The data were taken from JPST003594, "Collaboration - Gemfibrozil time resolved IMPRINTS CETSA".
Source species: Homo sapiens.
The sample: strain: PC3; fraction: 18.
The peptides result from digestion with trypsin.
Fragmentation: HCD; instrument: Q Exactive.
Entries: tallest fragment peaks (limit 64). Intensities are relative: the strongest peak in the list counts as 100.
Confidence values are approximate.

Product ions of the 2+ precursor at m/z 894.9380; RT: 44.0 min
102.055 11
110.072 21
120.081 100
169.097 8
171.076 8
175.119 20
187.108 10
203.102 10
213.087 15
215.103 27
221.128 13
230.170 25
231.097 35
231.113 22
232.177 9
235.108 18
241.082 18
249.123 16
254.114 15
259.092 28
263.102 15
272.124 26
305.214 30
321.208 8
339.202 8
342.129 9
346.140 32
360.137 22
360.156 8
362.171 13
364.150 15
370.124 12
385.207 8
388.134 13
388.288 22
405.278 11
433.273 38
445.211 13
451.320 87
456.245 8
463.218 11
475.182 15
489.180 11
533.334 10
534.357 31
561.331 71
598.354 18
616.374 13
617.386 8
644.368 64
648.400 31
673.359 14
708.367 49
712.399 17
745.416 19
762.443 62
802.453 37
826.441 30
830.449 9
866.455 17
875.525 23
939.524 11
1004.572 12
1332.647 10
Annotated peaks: {"102.055": "immonium E", "120.081": "immonium F", "187.108": "a2", "215.103": "b2", "305.214": "intact tag", "342.129": "int(TEE-H2O)", "346.140": "int(DFT-H2O)", "360.137": "int(TEE)", "362.171": "b3", "364.150": "int(DFT)", "370.124": "int(EEE-H2O)", "388.134": "int(EEE)", "445.211": "b4-H2O", "451.320": "y1", "463.218": "b4", "489.180": "int(TEEE)", "534.357": "y2-CH4SO", "598.354": "y2", "648.400": "y3-CH4SO", "712.399": "y3", "762.443": "y4-CH4SO", "826.441": "y4", "875.525": "y5-CH4SO", "939.524": "y5", "1004.572": "y6-CH4SO"}
Assignment: VDFTEEEINNM[Oxidation]K[TMTpro] (confidence 99%)
Elemental formula: C70[13C]7H122N16[15N]2O28S; Monoisotopic mass: 1787.8572 Da; Precursor mass error: +2.4 ppm; Backbone bonds with an ion: 8 of 11; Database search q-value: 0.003; Protein match: Ras GTPase-activating-like protein IQGAP1 (IQGAP1, P46940); Taxon: Homo sapiens; Neutral mass: 1787.861 Da; Residues the ladder does not order: V1-D2